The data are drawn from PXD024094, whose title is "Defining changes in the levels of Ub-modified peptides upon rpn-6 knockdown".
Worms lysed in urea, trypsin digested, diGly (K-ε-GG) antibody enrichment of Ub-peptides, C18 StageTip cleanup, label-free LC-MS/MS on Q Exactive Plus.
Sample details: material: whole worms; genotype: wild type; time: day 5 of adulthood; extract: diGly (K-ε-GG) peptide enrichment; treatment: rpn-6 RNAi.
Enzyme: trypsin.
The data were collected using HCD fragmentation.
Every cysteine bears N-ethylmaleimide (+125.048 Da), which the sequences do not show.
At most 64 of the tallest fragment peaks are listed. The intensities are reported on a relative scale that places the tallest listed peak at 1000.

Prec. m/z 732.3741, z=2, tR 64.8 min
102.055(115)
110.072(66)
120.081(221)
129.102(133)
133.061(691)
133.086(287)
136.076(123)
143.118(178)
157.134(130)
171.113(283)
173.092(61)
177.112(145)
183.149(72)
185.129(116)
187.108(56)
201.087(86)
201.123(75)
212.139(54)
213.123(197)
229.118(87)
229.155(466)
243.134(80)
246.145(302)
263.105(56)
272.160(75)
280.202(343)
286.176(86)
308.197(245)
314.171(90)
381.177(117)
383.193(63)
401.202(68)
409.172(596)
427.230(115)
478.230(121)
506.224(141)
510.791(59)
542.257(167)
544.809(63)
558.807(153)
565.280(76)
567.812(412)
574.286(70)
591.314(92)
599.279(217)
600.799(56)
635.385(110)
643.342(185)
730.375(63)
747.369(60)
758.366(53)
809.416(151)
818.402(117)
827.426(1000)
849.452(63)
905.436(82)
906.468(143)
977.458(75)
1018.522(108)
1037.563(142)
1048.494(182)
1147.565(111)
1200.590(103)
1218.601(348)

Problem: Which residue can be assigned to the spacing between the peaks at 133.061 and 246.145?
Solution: Peak-to-peak difference 113.084; matches leucine or isoleucine (L/I), residue mass 113.084.

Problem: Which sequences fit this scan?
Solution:
#1 VATEK[GG]DFLEAIN (very high, 99%)

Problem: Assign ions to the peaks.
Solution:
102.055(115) imm(E)
110.072(66) ?
120.081(221) imm(F)
129.102(133) ?
133.061(691) y1
133.086(287) ?
136.076(123) ?
143.118(178) a2
157.134(130) ?
171.113(283) b2
173.092(61) ?
177.112(145) ?
183.149(72) ?
185.129(116) ?
187.108(56) ?
201.087(86) ?
201.123(75) ?
212.139(54) ?
213.123(197) ?
229.118(87) y2-NH3
229.155(466) ?
243.134(80) ?
246.145(302) y2
263.105(56) ?
272.160(75) b3
280.202(343) ?
286.176(86) ?
308.197(245) ?
314.171(90) int(LEA)
381.177(117) ?
383.193(63) b4-H2O
401.202(68) b4
409.172(596) ?
427.230(115) ?
478.230(121) ?
506.224(141) ?
510.791(59) ?
542.257(167) ?
544.809(63) ?
558.807(153) ?
565.280(76) b9-H2O^2
567.812(412) ?
574.286(70) b9^2
591.314(92) ?
599.279(217) ?
600.799(56) b10-H2O^2
635.385(110) ?
643.342(185) b5
730.375(63) a6
747.369(60) ?
758.366(53) b6
809.416(151) ?
818.402(117) ?
827.426(1000) ?
849.452(63) ?
905.436(82) b7
906.468(143) ?
977.458(75) ?
1018.522(108) b8
1037.563(142) ?
1048.494(182) ?
1147.565(111) b9
1200.590(103) b10-H2O
1218.601(348) b10